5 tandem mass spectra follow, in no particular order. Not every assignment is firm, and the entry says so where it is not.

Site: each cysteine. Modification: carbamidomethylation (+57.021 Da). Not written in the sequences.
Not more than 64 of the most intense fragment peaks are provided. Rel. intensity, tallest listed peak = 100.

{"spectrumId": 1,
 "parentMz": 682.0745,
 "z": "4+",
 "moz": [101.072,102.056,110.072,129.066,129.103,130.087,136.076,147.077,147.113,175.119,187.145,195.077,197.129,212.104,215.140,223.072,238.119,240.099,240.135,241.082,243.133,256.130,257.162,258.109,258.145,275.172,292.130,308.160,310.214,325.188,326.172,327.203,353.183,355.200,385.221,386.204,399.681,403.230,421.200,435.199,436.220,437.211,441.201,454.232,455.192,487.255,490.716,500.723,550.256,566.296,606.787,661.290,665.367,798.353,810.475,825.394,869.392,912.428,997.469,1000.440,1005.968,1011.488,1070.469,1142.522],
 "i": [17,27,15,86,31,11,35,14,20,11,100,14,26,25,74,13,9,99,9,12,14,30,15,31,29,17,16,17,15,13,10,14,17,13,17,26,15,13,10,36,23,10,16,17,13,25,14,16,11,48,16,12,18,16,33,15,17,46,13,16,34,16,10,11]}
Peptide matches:
* EQLTLEPYERDHAMVSCVYQQK selected as M+1 | near certain, 99%
From protein: rRNA 2'-O-methyltransferase fibrillarin (nop-1, Q9HE26)
Position in protein: 297-318
Matched peaks:
  101.072 imm. Q
  102.056 a1
  110.072 imm. H
  129.103 y1-H2O
  130.087 y1-NH3
  136.076 imm. Y
  147.113 y1
  240.099 b2-H2O
  241.082 b2-NH3
  257.162 y2-H2O
  258.109 b2
  258.145 y2-NH3
  275.172 y2
  353.183 b3-H2O
  385.221 y3-H2O
  386.204 y3-NH3
  403.230 y3
  454.232 b4-H2O
  566.296 y4
  665.367 y5
  798.353 internal-PYERDH
  825.394 y6
  912.428 y7
  1005.968 y16²⁺
  1011.488 y8
  1070.469 y17²⁺
  1142.522 y9

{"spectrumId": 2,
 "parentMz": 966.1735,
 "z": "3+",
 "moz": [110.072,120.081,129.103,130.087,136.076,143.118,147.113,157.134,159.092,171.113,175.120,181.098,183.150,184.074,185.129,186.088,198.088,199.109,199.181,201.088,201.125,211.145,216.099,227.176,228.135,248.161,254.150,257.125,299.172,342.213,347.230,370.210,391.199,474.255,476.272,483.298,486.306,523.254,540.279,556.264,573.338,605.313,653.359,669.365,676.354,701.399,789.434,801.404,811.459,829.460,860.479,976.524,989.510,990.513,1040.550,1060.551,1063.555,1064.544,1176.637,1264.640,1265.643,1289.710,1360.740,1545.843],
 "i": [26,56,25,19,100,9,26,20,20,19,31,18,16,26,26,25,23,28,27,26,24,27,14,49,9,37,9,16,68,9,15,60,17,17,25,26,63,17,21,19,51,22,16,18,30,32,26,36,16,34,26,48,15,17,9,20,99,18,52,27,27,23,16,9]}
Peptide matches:
* LLAQGGTAVGTGIN[Deamidated]TYIGFAEAIAEEVTK selected as M+1 | toss-up, 50%
* LLAQGGTAVGTGINTYIGFAEAIAEEVTK selected as M+2 | toss-up, 40%
The extra dalton could be deamidation or an isotope peak.
From protein: fumarate hydratase (tca-14, Q7S3Z6)
Position in protein: 290-318
Matched peaks (top candidate):
  120.081 imm. F
  129.103 y1-H2O
  130.087 y1-NH3
  136.076 imm. Y
  147.113 y1
  198.088 internal-GGT-H2O
  199.181 a2
  216.099 internal-GGT
  227.176 b2
  228.135 internal-AVG
  248.161 y2
  257.125 internal-AQG
  347.230 y3
  370.210 internal-LAQG
  476.272 y4
  483.298 b5
  605.313 y5
  676.354 y6
  789.434 y7
  811.459 b9
  860.479 y8
  989.510 y9
  990.513 y9+i
  1060.551 y10
  1264.640 y12
  1265.643 y12+i

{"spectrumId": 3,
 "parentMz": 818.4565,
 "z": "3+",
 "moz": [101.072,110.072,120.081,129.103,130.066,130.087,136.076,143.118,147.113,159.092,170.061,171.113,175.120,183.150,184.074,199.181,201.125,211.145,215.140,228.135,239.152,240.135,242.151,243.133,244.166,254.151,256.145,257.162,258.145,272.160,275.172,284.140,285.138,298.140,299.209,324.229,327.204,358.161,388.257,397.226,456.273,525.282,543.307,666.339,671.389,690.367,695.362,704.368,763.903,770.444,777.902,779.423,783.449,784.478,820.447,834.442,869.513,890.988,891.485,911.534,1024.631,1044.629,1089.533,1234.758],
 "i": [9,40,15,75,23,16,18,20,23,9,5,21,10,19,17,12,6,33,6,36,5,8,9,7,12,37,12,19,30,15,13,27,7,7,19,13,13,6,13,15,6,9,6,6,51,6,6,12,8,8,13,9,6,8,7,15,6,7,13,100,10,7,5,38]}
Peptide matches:
* VAGVKDTVVNEGTHFLIPWLQK selected as M+2 | near certain, 99%
From protein: Prohibitin (NCU08946, Q1K6R7)
Position in protein: 42-63
Matched peaks:
  101.072 imm. Q
  110.072 imm. H
  120.081 imm. F
  129.103 y1-H2O
  130.087 y1-NH3
  143.118 a2
  147.113 y1
  159.092 imm. W
  171.113 b2
  228.135 b3
  257.162 y2-H2O
  258.145 y2-NH3
  275.172 y2
  299.209 a4
  324.229 internal-LIP
  327.204 b4
  388.257 y3
  397.226 internal-IPW
  525.282 internal-PWLQ
  671.389 y5
  695.362 b14-H2O²⁺
  704.368 b14²⁺
  770.444 b8
  777.902 b15²⁺
  784.478 y6
  834.442 b16²⁺
  869.513 b9
  890.988 b17²⁺
  891.485 b17²⁺+i
  1044.629 y8

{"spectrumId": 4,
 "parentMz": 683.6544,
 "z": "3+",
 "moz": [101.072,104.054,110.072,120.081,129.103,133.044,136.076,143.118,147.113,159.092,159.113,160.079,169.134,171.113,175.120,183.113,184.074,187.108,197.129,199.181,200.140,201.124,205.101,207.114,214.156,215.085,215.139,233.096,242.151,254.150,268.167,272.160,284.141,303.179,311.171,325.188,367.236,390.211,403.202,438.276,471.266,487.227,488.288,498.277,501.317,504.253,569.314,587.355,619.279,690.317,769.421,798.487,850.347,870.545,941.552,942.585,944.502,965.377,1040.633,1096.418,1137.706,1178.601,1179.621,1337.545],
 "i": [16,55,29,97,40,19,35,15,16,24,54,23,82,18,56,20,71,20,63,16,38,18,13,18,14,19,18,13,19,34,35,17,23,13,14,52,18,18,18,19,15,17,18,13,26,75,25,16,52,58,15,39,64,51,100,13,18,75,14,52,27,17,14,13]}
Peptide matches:
* MTLGLPVGAIMN[Deamidated]CADNSGAR | near certain, 99%
From protein: 60S ribosomal protein L23 (NCU02905, Q7SHJ9)
Position in protein: 15-34
Matched peaks:
  104.054 imm. M
  133.044 imm. C(cam)
  175.120 y1
  205.101 a2
  215.085 b2-H2O
  233.096 b2
  242.151 internal-GAI
  254.150 internal-PVG
  268.167 internal-GLP
  272.160 internal-TLG
  303.179 y3
  325.188 internal-PVGA
  367.236 internal-GLPV
  390.211 y4
  403.202 b4
  487.227 y5-NH3
  498.277 b5-H2O
  504.253 y5
  569.314 internal-PVGAIM
  619.279 y6
  690.317 y7
  769.421 b8
  850.347 y8
  965.377 y9
  1096.418 y10

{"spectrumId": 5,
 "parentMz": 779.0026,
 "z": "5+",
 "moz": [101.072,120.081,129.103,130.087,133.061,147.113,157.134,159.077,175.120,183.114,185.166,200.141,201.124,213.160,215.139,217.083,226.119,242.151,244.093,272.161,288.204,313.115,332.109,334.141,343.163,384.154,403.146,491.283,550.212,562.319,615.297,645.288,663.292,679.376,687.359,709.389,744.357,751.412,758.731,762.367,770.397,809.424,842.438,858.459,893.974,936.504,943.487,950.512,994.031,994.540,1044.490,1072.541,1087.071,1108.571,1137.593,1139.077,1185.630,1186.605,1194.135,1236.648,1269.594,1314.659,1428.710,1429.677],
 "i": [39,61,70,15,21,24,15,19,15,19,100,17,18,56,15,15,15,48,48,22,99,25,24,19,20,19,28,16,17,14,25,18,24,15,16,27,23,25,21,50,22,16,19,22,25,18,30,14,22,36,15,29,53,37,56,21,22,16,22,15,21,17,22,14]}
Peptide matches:
* IVTDDAFLQVDQSALTGESLAVDKHKGDQVFASSAVK selected as M+1 | very likely, 95%
From protein: Plasma membrane ATPase (pma-1, P07038)
Position in protein: 216-252
Matched peaks:
  101.072 imm. Q
  120.081 imm. F
  129.103 y1-H2O
  130.087 y1-NH3
  147.113 y1
  159.077 internal-SA
  183.114 internal-VT-H2O
  185.166 a2
  201.124 internal-VT
  213.160 b2
  215.139 internal-LT
  217.083 internal-TD
  242.151 internal-LQ
  244.093 internal-DQ
  272.161 internal-SAL
  332.109 internal-TDD
  334.141 internal-DAF
  343.163 internal-QVD
  403.146 internal-TDDA
  491.283 y5
  562.319 y6
  615.297 b6
  687.359 y13²⁺
  709.389 y7
  744.357 b7-H2O
  751.412 y14²⁺
  758.731 y22³⁺
  762.367 b7
  858.459 y16²⁺
  893.974 y17²⁺
  936.504 y9
  950.512 y18²⁺
  994.031 y19²⁺
  994.540 y19²⁺+i
  1087.071 y21²⁺
  1108.571 y11
  1137.593 y22²⁺
  1185.630 y23-NH3²⁺
  1194.135 y23²⁺
  1236.648 y12

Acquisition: The sample was taken from Neurospora crassa. Sample conditions: strain: FGSC 2489; genotype: wild type; medium: Vogel's salts, pre-grown on 2% sucrose; treatment: D-xylose; dose: 2 mM; time: 2 minute. The digest was prepared with trypsin. Instrument = Q Exactive.